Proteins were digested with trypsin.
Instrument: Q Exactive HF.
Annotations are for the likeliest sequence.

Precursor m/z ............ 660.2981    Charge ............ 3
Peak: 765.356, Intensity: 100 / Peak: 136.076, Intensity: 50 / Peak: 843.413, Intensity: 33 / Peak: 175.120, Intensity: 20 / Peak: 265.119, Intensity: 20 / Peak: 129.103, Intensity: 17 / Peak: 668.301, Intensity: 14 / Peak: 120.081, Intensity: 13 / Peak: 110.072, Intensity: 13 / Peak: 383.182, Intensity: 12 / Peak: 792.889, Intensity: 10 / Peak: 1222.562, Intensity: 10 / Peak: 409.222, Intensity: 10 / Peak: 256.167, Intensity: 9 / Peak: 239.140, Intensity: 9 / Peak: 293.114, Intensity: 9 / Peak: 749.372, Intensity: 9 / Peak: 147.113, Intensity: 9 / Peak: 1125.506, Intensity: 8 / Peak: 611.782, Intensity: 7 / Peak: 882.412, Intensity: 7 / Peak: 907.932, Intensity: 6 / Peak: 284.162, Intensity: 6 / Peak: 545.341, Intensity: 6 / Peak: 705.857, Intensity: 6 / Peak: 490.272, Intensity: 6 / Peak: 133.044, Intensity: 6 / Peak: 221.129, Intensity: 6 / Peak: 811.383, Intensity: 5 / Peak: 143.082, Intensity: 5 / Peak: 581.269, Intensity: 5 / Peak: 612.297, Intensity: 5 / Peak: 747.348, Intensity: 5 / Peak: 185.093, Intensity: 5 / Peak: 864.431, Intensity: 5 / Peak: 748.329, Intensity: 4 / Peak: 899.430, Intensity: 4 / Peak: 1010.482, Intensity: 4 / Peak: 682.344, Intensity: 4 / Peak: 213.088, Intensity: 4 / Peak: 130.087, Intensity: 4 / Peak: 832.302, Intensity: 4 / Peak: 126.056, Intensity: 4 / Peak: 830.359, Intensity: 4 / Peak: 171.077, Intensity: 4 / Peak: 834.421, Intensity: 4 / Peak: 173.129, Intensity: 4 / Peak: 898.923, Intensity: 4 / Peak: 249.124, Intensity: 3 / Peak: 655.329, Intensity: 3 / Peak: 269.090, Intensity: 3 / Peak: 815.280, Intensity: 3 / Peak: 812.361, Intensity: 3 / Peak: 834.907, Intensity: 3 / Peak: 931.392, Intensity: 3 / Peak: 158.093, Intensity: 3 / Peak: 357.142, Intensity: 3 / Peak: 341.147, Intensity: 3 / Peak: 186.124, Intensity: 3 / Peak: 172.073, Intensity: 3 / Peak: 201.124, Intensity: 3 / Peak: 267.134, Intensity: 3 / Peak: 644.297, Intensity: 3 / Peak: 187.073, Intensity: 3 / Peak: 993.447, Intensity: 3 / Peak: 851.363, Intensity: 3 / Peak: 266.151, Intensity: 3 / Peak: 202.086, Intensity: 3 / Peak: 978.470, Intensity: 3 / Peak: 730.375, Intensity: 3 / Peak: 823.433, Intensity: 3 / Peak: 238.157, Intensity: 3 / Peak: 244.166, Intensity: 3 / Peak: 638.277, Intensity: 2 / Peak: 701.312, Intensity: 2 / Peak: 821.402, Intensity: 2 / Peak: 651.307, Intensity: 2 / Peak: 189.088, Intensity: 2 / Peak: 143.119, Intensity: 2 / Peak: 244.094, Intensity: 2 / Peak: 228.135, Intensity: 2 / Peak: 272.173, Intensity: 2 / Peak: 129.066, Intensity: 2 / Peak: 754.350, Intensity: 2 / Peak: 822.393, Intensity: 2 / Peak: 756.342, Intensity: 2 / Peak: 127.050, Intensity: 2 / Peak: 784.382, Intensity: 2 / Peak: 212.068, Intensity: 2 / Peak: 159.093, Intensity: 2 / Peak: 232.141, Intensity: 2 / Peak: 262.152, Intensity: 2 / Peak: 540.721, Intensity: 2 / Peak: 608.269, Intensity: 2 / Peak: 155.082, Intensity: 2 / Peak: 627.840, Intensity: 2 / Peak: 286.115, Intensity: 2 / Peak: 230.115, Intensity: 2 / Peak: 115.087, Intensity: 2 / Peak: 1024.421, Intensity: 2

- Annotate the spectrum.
  765.356 -> y7, 175.120 -> y1, 668.301 -> y6, 120.081 -> Imm-F, 383.182 -> y7^2+, 409.222 -> y3, 256.167 -> a2, 284.162 -> b2, 143.082 -> a1, 581.269 -> y5, 747.348 -> y7-H2O, 864.431 -> y8, 748.329 -> y7-NH3, 830.359 -> b8, 171.077 -> b1, 158.093 -> y1-NH3, 357.142 -> int PSGD, 267.134 -> b2-NH3, 644.297 -> b6, 266.151 -> b2-H2O, 978.470 -> y9, 701.312 -> b7, 244.094 -> int GEG, 262.152 -> y2, 286.115 -> int GNN

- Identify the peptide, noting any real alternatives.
  (ac)-QISGTDGEGNNVPSGDFSR (confidence 90%)

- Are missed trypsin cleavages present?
  No, none.

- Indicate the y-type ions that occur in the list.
  y1, y2, y3, y5, y6, y7, y8 and y9.

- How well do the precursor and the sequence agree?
  m/z calculated: 660.2961. Resulting error: +3.1 ppm.